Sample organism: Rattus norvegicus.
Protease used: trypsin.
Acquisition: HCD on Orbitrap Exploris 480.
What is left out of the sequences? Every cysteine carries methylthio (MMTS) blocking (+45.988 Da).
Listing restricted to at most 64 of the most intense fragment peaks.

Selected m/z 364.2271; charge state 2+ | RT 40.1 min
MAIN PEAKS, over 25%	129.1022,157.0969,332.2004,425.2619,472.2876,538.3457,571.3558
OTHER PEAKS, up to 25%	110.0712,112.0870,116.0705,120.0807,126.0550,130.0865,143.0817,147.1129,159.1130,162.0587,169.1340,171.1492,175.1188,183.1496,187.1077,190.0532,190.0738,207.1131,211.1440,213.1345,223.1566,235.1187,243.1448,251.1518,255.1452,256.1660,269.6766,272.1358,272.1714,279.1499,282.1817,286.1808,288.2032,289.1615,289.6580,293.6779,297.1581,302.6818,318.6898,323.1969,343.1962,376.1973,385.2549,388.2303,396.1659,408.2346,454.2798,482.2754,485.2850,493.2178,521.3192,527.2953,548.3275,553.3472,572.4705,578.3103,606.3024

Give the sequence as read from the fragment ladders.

The precursor m/z of 364.2271 at charge 2+ translates to a neutral mass of 726.440 Da.

The y-ion series, read from the C-terminus, with a start of 19.018 (water plus a proton):
y1 175.1188: +156.1010 = R
y2 272.1714: +97.0526 = P
y3 385.2549: +113.0835 = L/I
y4 472.2876: +87.0327 = S
y5 571.3558: +99.0682 = V
The last y ion falls 156.09 short of MH+, which corresponds to a gap that may be R, or G + V (this step gives no order)

For the b series, read from the N-terminus and start from a proton (1.007):
b(n) 157.0969: +156.0896 = a gap that may be R, or G + V (this step gives no order)
b(n) 256.1660: +99.0691 = V
b(n) 343.1962: +87.0302 = S
Mass difference, last b ion to MH+ minus H2O: 366.24 = residues left unassigned

Result: (156.0896 Da)VSLPR, incomplete where a mass is shown. Leu and Ile weigh the same, so both are written L.

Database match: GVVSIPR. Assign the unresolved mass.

The gap of 156.0896 is GV, calculated 156.090.
Whole peptide: calculated 726.439 Da, measured 726.440.

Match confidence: 0.98
Annotation: {"112.0870": "imm(R-NH3)", "129.1022": "a2", "157.0969": "b2", "159.1130": "internal VS-CO", "175.1188": "y1", "183.1496": "internal IP-CO", "187.1077": "internal VS", "211.1440": "internal IP", "255.1452": "y2-NH3", "256.1660": "b3", "272.1714": "y2", "286.1808": "y5++", "343.1962": "b4", "385.2549": "y3", "454.2798": "y4-H2O", "472.2876": "y4", "553.3472": "y5-H2O", "571.3558": "y5"}